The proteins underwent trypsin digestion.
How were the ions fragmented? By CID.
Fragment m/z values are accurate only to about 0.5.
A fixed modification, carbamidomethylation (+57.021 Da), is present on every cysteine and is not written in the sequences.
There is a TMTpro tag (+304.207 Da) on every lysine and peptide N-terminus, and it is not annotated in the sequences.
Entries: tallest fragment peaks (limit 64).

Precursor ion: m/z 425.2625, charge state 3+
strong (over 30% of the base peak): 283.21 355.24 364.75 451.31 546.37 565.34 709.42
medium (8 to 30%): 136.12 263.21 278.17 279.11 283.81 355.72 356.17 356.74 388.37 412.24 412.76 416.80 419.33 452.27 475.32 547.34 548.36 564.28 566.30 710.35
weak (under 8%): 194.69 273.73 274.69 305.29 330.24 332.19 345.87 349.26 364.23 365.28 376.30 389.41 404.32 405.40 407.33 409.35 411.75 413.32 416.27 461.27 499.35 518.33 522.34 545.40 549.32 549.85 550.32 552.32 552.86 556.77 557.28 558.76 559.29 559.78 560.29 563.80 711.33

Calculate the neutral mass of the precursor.
By the relation M = (m/z − 1.00728) × 3, M is 1272.766 Da.

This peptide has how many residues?
It has 7 residues.

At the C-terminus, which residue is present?
Lysine (K)

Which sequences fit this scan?
* VAAYGGK - fairly confident

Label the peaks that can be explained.
136.12	immonium Y
283.21	y3(2+)
355.24	b4(2+)
364.75	y4(2+)
376.30	a1
404.32	b1
412.24	b6(2+)
419.33	parent-H2O(3+)
451.31	y1
452.27	y1 iso1
475.32	b2
518.33	a3
546.37	b3
565.34	y3
566.30	y3 iso1
709.42	b4
710.35	b4 iso1

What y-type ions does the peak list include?
y1, y3 and y4.

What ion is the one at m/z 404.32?
The peak at m/z 404.32 comes from b1, that is, the first residue (V), charge 1+.

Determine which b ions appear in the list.
b1, b2, b3, b4 and b6.

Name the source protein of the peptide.
Basement membrane-specific heparan sulfate proteoglycan core protein (HSPG2, P98160), residues 1408 to 1414.